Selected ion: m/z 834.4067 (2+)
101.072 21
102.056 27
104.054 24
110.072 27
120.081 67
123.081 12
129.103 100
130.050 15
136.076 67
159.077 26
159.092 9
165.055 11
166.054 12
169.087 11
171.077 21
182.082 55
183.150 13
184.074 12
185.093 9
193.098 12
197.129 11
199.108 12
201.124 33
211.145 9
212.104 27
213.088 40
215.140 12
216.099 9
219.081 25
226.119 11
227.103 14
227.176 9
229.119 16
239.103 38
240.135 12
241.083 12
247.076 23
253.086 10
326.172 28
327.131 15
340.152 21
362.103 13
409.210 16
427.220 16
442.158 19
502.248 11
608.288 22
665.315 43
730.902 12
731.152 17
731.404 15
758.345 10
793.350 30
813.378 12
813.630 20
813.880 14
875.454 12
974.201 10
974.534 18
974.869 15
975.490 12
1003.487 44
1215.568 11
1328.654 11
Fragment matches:
* 182.082 = y1
* 239.103 = y2
* 340.152 = y3
* 665.315 = y6
* 875.454 = y8
* 212.104 = b2
* 327.131 = b3
* 442.158 = b4
* 793.350 = b7
* 1003.487 = b9
* 502.248 = b9 2+
* 1215.568 = b11
* 608.288 = b11 2+
* 1328.654 = b12
* 975.490 = a9
* 326.172 = int(IPD)
* 427.220 = int(PDLT)
* 110.072 = imm H
* 136.076 = imm Y
Suggested sequence: PNDDITHPIPDLTGY
Conf.: 0.99
Modifications: none | Calculated mass: 1666.7839 Da | Matched intensity: 38% | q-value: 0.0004 | Taxon: Mus musculus | Residues the ladder does not order: P1-N2, I5-H7, P8-I9, P10-D11

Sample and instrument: Source organism: Mus musculus. Sample details: material: brain; strain: C57BL/KS; genotype: Lepr db/+; health: lean control; time: age 15 weeks. No protease step here; the peptides were measured undigested. The fragmentation method was HCD.